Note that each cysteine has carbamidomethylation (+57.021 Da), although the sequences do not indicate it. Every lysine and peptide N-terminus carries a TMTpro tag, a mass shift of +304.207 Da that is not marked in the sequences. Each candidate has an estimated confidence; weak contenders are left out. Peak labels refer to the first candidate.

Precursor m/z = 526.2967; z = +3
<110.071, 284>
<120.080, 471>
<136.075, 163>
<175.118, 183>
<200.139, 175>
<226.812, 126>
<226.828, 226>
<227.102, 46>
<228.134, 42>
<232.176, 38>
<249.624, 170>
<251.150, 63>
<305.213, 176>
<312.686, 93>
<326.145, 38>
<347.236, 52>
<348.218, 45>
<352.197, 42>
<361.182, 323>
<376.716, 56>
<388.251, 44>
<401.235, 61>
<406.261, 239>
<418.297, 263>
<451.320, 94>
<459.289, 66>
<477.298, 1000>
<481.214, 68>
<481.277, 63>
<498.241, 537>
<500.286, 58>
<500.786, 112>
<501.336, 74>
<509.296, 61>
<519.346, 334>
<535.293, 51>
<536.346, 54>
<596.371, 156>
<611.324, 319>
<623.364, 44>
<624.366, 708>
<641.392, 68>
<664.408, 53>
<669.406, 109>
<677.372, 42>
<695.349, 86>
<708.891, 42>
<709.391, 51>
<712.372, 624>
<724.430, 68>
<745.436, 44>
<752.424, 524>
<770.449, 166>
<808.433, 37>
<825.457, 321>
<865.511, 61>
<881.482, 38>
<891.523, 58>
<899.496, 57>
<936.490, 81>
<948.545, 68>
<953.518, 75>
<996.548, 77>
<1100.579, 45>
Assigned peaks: y1 175.12; y3 361.18; y4 498.24; y4^2 249.62; y5 611.32; y6 712.37; y7 825.46; y8 953.52; y9 1100.58; b1 406.26; b2 477.30; b3 624.37; b4 752.42; b5 865.51; y4-NH3 481.21; y6-NH3 695.35; y7-NH3 808.43; y8-NH3 936.49; b2-H2O 459.29; b6-H2O 948.55; a3 596.37; a4 724.43; internal LH 251.15; internal TLH 352.20; imm. H 110.07; imm. F 120.08; tag ion 305.21
Suggested sequence: TAFQLTLHGER, 99%
Precursor error: -0.7 ppm | Cleavages seen: 9 of 10 | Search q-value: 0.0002 | Neutral mass: 1575.868 Da

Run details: Proteins were subjected to digestion with trypsin. Analysis was carried out on Orbitrap Fusion Lumos.